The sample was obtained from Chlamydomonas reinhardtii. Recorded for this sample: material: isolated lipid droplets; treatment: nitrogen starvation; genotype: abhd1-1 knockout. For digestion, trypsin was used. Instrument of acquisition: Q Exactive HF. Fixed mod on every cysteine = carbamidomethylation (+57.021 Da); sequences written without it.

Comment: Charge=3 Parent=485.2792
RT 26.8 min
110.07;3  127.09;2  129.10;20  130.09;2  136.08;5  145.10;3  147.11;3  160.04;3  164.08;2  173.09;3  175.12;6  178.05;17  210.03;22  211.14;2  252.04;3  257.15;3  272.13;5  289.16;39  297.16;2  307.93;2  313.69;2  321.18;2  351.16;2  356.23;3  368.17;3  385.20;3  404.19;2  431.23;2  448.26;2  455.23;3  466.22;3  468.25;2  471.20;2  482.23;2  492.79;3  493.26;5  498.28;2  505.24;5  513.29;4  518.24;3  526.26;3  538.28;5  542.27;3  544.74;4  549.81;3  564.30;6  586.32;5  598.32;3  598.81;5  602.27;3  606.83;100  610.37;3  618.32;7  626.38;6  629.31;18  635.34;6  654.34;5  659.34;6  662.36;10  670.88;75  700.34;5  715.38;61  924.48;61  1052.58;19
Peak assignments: y1 at 175.12 | IP internal at 211.14 | y2-NH3 at 272.13 | y2 at 289.16 | b5²⁺ at 313.69 | NNR internal at 385.20 | y3 at 404.19 | y8²⁺ at 492.79 | NNRI internal at 498.28 | y4 at 505.24 | KNNR internal at 513.29 | y9²⁺ at 549.81 | y10-NH3²⁺ at 598.32 | y10²⁺ at 606.83 | y5 at 618.32 | b5 at 626.38 | y11-NH3²⁺ at 662.36 | y11²⁺ at 670.88 | y6 at 715.38
Rank 1: IKNNRIPLTDNR (prob. 99%)
Modified residues: none
Monoisotopic mass: 1452.8161 Da
Error: -0.2 ppm
Intensity explained: 54%
Bond coverage: 11 of 11
Protein's organism: Chlamydomonas reinhardtii
Order not shown by the fragments: none